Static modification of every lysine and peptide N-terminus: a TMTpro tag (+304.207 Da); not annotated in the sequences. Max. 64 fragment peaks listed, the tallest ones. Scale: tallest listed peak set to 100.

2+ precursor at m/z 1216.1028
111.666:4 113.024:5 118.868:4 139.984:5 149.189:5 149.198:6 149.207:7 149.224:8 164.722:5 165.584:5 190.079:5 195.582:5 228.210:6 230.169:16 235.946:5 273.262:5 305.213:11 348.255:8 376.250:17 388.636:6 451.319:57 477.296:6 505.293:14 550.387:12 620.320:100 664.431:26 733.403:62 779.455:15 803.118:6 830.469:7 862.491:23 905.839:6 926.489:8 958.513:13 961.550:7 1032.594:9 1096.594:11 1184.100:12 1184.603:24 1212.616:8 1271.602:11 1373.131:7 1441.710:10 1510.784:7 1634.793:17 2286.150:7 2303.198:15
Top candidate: AEDLPQM[Oxidation]DDAVM[Oxidation]DNVK
Conf.: 99%
PTMs: oxidation on M7 and oxidation on M12
Elemental formula: C89[13C]14H169N21[15N]4O37S2
Mass error: +0.3 ppm
Matched intensity: 73%
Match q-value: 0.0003
From protein: Dysferlin (Dysf, Q9ESD7)
Protein positions: 390-405
Observed mass: 2430.191 Da
Residues the ladder does not order: P5-Q6, M7-D9, A10-V11
Labelled peaks:
ion	m/z
y1	451.319
y2	550.387
y3	664.431
y4	779.455
y5	926.489
y7	1096.594
b1	376.250
b2	505.293
b3	620.320
b4	733.403
b6	958.513
y5-CH4SO	862.491
y7-CH4SO	1032.594
y12-CH4SO	1634.793
b9-CH4SO	1271.602
b11-CH4SO	1441.710
a1	348.255
a2	477.296
prec-CH4SO++	1184.100
tag ion	305.213
prec-CH4SO++ isotope	1184.603

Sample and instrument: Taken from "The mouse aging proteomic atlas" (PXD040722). Sample origin: Mus musculus. Sample conditions: strain: C57BL/6J; genotype: wild type; mixed in run: ages 6, 15, 24 and 30 months. Protease: trypsin. The experiment used Orbitrap Fusion Lumos as its mass spectrometer.